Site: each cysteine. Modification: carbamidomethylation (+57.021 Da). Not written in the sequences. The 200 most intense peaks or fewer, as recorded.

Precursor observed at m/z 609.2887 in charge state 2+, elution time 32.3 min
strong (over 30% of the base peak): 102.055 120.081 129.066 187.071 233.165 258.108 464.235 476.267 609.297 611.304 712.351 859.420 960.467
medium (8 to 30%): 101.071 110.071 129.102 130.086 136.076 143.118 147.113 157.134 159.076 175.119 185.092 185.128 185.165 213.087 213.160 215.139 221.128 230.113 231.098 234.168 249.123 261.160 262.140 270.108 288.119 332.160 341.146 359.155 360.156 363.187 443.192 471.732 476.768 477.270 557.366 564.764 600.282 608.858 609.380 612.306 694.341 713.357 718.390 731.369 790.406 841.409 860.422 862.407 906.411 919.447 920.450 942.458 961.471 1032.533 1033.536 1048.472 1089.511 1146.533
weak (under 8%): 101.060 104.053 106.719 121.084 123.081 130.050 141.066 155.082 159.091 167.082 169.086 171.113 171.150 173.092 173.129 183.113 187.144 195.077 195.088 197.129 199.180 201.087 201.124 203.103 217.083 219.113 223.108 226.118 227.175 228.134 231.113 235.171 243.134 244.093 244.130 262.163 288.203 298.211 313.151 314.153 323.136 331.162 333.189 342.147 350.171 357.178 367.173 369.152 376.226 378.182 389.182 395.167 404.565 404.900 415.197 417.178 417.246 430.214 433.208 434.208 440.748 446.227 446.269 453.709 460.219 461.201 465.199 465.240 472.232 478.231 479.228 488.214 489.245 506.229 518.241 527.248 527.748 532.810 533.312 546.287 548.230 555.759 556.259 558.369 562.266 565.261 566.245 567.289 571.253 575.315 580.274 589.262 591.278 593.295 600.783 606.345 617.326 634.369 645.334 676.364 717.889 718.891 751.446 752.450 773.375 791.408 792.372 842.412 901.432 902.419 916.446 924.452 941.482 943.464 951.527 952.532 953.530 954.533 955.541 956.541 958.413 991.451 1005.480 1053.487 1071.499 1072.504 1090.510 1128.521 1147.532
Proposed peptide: AGQ[Deamidated]TFTFTTDK
Match probability: 0.99
Other contenders: none found
PTMs: deamidation on Q3; Monoisotopic mass: 1216.5612 Da; Precursor error: +1.4 ppm; Matched intensity: 53%; Bonds covered: 10 of 10; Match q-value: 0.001; Residues the ladder does not order: none
Marked peaks: 101.071 a2; 120.081 imm. F; 121.084 imm. F isotope; 129.066 b2; 129.102 y1-H2O; 130.086 y1-NH3; 147.113 y1; 159.076 internal GQ[Deamidated]-CO; 185.092 internal TT-H2O; 187.071 internal GQ[Deamidated]; 203.103 internal TT; 213.087 internal Q[Deamidated]T-H2O; 217.083 internal TD; 221.128 internal TF-CO; 230.113 a3; 231.098 internal Q[Deamidated]T; 231.113 internal TF-H2O; 244.130 y2-H2O; 249.123 internal TF; 258.108 b3; 262.140 y2; 270.108 internal GQ[Deamidated]T-H2O; 288.119 internal GQ[Deamidated]T; 331.162 a4; 332.160 internal TFT-H2O; 341.146 b4-H2O; 342.147 b4-H2O isotope; 350.171 internal TFT; 359.155 b4; 363.187 y3; 430.214 y7^2; 446.227 y4-H2O; 464.235 y4; 465.199 internal FTTD; 465.240 y4 isotope; 471.732 y8-H2O^2; 472.232 y8-H2O^2 isotope; 478.231 a5; 488.214 b5-H2O; 506.229 b5; 564.764 y10-H2O^2; 565.261 y10-H2O^2 isotope; 589.262 b6-H2O; 593.295 y5-H2O; 600.282 prec-H2O^2; 600.783 prec-H2O^2 isotope; 611.304 y5; 612.306 y5 isotope; 694.341 y6-H2O; 712.351 y6; 713.357 y6 isotope; 841.409 y7-H2O; 842.412 y7-H2O isotope; 859.420 y7; 860.422 y7 isotope; 942.458 y8-H2O; 943.464 y8-H2O isotope; 960.467 y8; 961.471 y8 isotope; 1071.499 y9-H2O; 1072.504 y9-H2O isotope; 1089.511 y9; 1090.510 y9 isotope; 1128.521 y10-H2O; 1146.533 y10; 1147.532 y10 isotope

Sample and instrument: For digestion, trypsin was used. Acquired on Orbitrap Exploris 480 with HCD.